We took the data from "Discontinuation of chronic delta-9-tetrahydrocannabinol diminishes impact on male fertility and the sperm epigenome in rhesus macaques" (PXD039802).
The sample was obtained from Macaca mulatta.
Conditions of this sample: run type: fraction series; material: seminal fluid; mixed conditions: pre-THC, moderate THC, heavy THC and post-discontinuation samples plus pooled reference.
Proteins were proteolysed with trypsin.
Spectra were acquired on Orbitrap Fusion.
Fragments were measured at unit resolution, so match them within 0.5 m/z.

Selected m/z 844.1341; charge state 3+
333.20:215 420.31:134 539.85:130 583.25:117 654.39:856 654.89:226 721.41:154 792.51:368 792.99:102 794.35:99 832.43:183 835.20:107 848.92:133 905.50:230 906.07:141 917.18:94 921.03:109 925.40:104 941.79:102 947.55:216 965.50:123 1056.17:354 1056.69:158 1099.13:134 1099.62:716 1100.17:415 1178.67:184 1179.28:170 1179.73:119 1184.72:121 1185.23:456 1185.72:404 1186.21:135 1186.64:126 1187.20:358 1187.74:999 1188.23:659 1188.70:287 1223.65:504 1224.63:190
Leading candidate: [+304.2071]-DLK[+304.2071]LNDFELLC[+57.0215]LDGTR
P(correct): 99%
Modifications: a TMTpro tag on the N-terminus, a TMTpro tag on K3 and carbamidomethylation on C11
Molecular formula: C99[13C]14H186N24[15N]4O34S
Calculated mass: 2529.3758 Da
Precursor mass error: +1.8 ppm
Share of listed intensity explained: 42%
Bond coverage: 8 of 15
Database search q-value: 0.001
Neutral mass: 2529.380 Da
Stretches of unproven order: L2-L4, N5-D6, F7-E8, C11-D13, G14-T15
Fragment matches:
m/z 333.20: y3
m/z 721.41: y6
m/z 947.55: y8
m/z 1223.65: y10
m/z 1056.17: y15++
m/z 420.31: b1
m/z 539.85: b4++
m/z 654.39: b6++
m/z 792.51: b8++
m/z 848.92: b9++
m/z 905.50: b10++
m/z 1099.62: b13++
m/z 1178.67: b15++
m/z 1224.63: y10 isotope